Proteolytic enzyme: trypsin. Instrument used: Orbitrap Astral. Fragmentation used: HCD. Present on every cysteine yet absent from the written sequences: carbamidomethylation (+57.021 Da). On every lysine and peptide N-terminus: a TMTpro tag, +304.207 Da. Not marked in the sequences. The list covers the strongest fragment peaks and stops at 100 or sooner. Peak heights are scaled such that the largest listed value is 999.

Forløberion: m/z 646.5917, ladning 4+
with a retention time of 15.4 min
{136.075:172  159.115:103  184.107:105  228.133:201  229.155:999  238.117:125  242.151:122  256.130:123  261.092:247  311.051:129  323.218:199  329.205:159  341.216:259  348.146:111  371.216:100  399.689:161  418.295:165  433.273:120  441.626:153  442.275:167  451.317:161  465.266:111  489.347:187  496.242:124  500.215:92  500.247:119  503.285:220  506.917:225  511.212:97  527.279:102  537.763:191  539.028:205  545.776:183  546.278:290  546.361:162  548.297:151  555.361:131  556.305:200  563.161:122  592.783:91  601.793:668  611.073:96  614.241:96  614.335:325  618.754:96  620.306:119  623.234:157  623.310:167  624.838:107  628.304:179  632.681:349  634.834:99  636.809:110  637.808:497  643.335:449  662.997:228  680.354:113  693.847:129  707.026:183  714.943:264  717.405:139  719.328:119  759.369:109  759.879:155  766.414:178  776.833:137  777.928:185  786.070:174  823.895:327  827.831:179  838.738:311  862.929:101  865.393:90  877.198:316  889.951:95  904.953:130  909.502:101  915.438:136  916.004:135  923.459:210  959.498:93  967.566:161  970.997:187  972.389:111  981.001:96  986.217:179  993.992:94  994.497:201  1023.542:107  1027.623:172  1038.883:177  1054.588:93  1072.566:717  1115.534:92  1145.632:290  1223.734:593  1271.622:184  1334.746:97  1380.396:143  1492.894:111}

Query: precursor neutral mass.
2582.338 Da; that is (m/z − 1.00728) times 4.

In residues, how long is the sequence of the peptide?
21 residues long.

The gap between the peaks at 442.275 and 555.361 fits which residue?
The gap amounts to 113.086; the matching residue is leucine or isoleucine (L/I) at residue mass 113.084.

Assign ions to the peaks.
229.155: y2, 442.275: b1, 555.361: b2, 371.216: b4²⁺, 959.498: b6, 537.763: b7²⁺, 601.793: b8²⁺, 693.847: b10²⁺, 759.369: b11²⁺, 823.895: b12²⁺, 993.992: b15²⁺, 592.783: b8-H2O²⁺, 628.304: b9-H2O²⁺, 994.497: b15²⁺ 13C

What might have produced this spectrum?
HLEGMSDQAIMELNLPTGIPI
P(correct): 99%